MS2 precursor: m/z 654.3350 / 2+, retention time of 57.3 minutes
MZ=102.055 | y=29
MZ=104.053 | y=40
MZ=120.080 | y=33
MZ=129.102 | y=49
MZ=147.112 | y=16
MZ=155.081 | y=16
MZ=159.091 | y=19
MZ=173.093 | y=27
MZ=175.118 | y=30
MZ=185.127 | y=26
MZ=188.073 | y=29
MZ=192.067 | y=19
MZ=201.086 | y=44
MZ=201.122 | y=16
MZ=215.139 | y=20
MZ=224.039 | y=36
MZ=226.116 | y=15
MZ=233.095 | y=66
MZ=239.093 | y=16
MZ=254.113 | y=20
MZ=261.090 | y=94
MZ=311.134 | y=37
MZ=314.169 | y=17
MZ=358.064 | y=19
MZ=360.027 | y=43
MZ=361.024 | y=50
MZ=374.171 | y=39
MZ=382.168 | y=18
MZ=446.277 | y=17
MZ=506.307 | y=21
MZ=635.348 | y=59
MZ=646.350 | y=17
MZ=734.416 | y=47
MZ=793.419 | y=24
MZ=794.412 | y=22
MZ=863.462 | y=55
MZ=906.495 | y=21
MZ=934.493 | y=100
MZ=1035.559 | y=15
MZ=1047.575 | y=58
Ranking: {"MELAEVEALFR": "50%", "MEIAEVEALFR": "50%"}
Precursor neutral mass: 1306.655 Da
Labelled peaks (first sequence):
immonium E	102.055
immonium M	104.053
immonium F	120.080
internal AE-CO	173.093
y1	175.118
internal LA	185.127
internal AE	201.086
a2	233.095
b2	261.090
internal ELA	314.169
b3	374.171
y4	506.307
y5	635.348
y6	734.416
y7	863.462
y8	934.493
y9	1047.575

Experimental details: The proteins underwent trypsin digestion. The measurements were made on Q Exactive HF.